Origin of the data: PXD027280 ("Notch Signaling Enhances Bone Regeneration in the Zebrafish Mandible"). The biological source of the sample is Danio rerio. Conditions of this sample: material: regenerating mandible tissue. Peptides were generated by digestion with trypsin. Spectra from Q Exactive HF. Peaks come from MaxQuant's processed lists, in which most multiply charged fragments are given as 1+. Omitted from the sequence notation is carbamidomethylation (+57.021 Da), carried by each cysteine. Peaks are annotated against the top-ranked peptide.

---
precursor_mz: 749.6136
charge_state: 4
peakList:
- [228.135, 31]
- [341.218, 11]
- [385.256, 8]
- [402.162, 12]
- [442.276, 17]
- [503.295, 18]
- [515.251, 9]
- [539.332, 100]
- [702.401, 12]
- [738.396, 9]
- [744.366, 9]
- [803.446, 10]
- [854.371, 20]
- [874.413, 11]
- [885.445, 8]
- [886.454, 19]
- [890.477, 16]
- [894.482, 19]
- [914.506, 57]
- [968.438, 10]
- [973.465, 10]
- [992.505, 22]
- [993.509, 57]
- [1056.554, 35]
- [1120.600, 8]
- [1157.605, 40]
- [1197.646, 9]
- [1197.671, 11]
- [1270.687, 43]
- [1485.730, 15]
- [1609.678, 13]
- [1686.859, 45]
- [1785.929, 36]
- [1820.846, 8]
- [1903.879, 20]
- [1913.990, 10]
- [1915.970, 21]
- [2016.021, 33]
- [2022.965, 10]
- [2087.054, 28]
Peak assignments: b5 = 402.162; y4 = 442.276; b6 = 515.251; y5 = 539.332; y6 = 702.401; y7 = 803.446; b9 = 874.413; y8 = 890.477; b10 = 973.465; y18 = 2022.965
Best hit: SGDAAIVEMVPGKPMCVESFSTYPPLGR, probable
Modifications: only the fixed ones; Protein: Elongation factor 1-alpha (eef1a, Q92005); Precursor neutral mass: 2994.425 Da; Stretches of unproven order: S1-A5, V7-M9, P11-F20, P25-R28